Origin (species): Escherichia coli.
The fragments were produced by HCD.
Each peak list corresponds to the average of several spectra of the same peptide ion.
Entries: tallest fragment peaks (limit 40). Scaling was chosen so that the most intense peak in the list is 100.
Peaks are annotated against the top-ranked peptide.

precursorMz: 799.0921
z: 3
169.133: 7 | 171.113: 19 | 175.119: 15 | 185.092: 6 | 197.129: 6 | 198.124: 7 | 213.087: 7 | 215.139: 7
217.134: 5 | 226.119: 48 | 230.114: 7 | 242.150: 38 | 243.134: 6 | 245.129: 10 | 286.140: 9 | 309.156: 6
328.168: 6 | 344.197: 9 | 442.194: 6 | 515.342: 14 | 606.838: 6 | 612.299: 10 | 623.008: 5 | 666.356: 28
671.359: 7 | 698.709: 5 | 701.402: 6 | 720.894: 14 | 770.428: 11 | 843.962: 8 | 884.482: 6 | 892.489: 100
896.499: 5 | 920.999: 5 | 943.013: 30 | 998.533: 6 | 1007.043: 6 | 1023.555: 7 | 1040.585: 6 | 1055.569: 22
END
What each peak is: y1 +R 175.119, y4 +ALR 515.342, y6 +AD 701.402, y9 +PLE 1040.585, y11^2 +AT 606.838, y12^2 +E 671.359, y13^2 +V 720.894, y14^2 +V 770.428, y15^2 +F 843.962, y16^2 +P 892.489, y17^2 +T 943.013, y18^2 +Q 1007.043, y19^2 +P 1055.569, b2 +GL 171.113, b3 +D 286.140, b6 +PQT 612.299, y9-NH3 1023.555, y18-NH3^2 998.533, DP-CO internal 185.092, PQ-CO internal 198.124, DP internal 213.087, LE-CO internal 215.139, PF-CO internal 217.134, PQ internal 226.119, QT internal 230.114, LE internal 243.134, PF internal 245.129, PFV internal 344.197, DPQT internal 442.194
Candidate: GLDPQTPFVVEATPLEADALRR 99%
PTMs: none | Cleavages seen: 14 of 21 | Organism: Escherichia coli | Order taken from the database: G1-L2, A12-T13, P14-E16, A17-D18, A19-R21